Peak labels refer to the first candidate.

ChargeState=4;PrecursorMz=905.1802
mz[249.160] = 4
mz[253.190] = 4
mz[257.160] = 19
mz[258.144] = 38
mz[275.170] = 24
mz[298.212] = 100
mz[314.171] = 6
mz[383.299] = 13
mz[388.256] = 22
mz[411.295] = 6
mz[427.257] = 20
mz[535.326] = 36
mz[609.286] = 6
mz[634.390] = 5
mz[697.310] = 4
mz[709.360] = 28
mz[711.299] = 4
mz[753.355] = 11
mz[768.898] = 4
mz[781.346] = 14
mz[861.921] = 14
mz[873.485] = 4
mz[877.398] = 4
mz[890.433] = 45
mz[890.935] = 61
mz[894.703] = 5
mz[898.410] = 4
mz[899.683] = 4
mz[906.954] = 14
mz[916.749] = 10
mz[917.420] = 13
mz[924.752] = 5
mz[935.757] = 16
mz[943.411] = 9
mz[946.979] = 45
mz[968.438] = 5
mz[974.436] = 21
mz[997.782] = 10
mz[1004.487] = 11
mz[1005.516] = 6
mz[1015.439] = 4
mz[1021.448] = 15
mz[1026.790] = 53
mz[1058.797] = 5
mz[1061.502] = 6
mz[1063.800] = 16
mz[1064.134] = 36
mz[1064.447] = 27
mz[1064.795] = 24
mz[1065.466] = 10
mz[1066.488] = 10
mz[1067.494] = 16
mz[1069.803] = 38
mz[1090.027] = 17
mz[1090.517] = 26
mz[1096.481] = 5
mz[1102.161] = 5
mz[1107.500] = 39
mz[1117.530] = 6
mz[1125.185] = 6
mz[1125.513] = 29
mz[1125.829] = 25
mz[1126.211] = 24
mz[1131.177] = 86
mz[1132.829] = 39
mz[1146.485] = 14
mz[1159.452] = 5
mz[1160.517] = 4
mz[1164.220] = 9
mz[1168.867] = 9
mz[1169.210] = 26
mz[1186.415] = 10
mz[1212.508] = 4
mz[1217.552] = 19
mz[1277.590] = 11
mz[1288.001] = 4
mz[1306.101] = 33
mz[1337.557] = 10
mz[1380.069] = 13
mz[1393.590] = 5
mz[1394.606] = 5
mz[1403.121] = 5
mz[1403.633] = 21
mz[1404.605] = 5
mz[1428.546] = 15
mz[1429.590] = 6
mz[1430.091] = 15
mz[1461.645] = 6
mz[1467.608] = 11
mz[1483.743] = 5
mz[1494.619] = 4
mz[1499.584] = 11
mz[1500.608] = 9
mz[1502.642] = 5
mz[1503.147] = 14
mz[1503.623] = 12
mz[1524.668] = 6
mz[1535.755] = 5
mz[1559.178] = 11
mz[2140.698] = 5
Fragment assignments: [(298.212, "b3"), (1131.177, "y32^3+"), (890.935, "y15^2+ M+1"), (1026.790, "y29^3+"), (946.979, "y16^2+"), (890.433, "y15^2+"), (1107.500, "y31^3+"), (258.144, "y2-17"), (1069.803, "y30^3+"), (535.326, "y4"), (1306.101, "y24^2+"), (1169.210, "y33^3+ M+1"), (275.170, "y2"), (388.256, "y3"), (427.257, "internal LALE"), (257.160, "y2-18"), (1090.027, "y19^2+"), (935.757, "y26^3+"), (861.921, "y14^2+"), (383.299, "a4"), (1277.590, "y23^2+"), (1004.487, "y17^2+"), (997.782, "y28^3+"), (916.749, "y25^3+"), (1168.867, "y33^3+"), (314.171, "internal ALE"), (1061.502, "y18^2+"), (411.295, "b4"), (1403.121, "y26^2+"), (1394.606, "y26-17^2+"), (634.390, "y5"), (873.485, "y7-17")]
Peptide candidates:
- ILALESADGHGGC(+57.02)SAGNDIGPYGERDDQQVFIQK - almost certain
Elemental formula: C153H237N45O55S | Error: +1.8 ppm | Bond coverage: 20 of 33 | Species: Homo sapiens | Observed mass: 3616.692 Da

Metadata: The material is from Homo sapiens. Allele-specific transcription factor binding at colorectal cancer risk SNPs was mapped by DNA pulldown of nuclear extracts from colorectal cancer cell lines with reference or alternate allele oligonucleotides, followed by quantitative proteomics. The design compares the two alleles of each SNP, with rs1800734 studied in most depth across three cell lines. Sample details: strain: LoVo. The protein sample was treated with trypsin for digestion. Frag. method: HCD.